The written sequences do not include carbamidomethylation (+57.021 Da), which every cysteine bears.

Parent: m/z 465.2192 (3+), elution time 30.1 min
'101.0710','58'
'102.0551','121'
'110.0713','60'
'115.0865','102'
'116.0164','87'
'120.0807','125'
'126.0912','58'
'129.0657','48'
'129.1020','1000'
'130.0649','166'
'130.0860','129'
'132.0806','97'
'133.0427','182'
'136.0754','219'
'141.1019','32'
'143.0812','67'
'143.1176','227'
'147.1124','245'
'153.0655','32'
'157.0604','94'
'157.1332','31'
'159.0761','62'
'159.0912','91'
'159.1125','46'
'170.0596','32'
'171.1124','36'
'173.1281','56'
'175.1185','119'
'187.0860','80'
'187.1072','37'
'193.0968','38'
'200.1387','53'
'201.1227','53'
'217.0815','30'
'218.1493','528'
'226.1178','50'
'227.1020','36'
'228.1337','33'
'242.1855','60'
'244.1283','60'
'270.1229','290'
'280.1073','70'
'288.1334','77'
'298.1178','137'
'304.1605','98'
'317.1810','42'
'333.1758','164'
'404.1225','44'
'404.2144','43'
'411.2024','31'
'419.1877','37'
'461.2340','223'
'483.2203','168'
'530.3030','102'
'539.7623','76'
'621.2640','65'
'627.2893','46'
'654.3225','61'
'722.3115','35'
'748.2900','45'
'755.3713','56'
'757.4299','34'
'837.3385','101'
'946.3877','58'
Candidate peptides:
#1 EWLKDTCGAN[Deamidated]AK (99%)
Theoretical neutral mass: 1392.6344 Da
Bond coverage: 10 of 11
Protein: Barrier-to-autointegration factor (BANF1, O75531)
Location: 61-72
Stretches of unproven order: E1-W2
Explained peaks:
102.0551 → a1
129.1020 → y1-H2O
130.0860 → y1-NH3
133.0427 → immonium C(cam)
147.1124 → y1
159.0912 → immonium W
200.1387 → y2-H2O
201.1227 → y2-NH3
218.1493 → y2
288.1334 → a2
298.1178 → b2-H2O
333.1758 → y3
404.1225 → int. CGAN[Deamidated]
404.2144 → y4
411.2024 → b3-H2O
461.2340 → y5
483.2203 → y9 2+
539.7623 → y10 2+
621.2640 → y6
654.3225 → b5-H2O
722.3115 → y7
755.3713 → b6-H2O
837.3385 → y8

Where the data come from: The origin of the sample is Homo sapiens. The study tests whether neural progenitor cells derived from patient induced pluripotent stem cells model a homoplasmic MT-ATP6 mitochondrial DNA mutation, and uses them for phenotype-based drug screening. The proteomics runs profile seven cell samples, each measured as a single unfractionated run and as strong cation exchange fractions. Experimental condition: method: strong cation exchange fractionation; extract: strong cation exchange peptide fraction; fraction: SCX fraction 4. Enzyme: trypsin. Fragmentation method: HCD.